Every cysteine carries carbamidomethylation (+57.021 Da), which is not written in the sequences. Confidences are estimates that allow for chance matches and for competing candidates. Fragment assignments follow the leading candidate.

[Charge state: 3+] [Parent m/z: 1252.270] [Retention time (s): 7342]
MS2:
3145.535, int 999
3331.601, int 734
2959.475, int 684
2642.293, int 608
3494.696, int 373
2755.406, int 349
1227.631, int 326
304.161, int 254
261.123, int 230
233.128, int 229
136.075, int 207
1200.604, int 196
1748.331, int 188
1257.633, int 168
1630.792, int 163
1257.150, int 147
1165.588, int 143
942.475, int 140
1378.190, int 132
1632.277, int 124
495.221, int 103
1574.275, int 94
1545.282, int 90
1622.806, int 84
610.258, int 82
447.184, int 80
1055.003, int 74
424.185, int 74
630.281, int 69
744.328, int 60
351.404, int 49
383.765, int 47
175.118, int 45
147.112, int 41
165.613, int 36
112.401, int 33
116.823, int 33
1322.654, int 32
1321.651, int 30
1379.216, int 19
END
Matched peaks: 175.118 -> y1+, 304.161 -> y2+, 630.281 -> y5+, 744.328 -> y6+, 942.475 -> y8+, 1227.631 -> y11+, 1200.604 -> y22++, 1257.150 -> y23++, 2642.293 -> y24+, 1321.651 -> y24++, 2755.406 -> y25+, 1378.190 -> y25++, 2959.475 -> y27+, 3145.535 -> y29+, 1630.792 -> y30++, 3331.601 -> y31+, 3494.696 -> y32+, 261.123 -> b2+, 424.185 -> b3+, 495.221 -> b4+, 610.258 -> b5+, 1055.003 -> y19-H2O++, 233.128 -> a2+, 447.184 -> int PYAD, 136.075 -> imm Y
Call: YPYADGEGFIEIATTRPETMLGDTAIVVNPNDER [0.90]
Modifications: none; Chemical formula: C164H252N42O57S; Intensity explained: 84%; Bond coverage: 15 of 33

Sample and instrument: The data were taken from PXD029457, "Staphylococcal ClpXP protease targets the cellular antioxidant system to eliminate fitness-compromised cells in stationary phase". The material is from Staphylococcus aureus. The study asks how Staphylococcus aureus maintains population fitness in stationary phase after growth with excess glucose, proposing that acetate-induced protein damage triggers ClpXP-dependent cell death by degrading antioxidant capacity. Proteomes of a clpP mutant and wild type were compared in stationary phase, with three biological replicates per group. Peptides were produced with trypsin as the protease. Recorded on Orbitrap Fusion Lumos.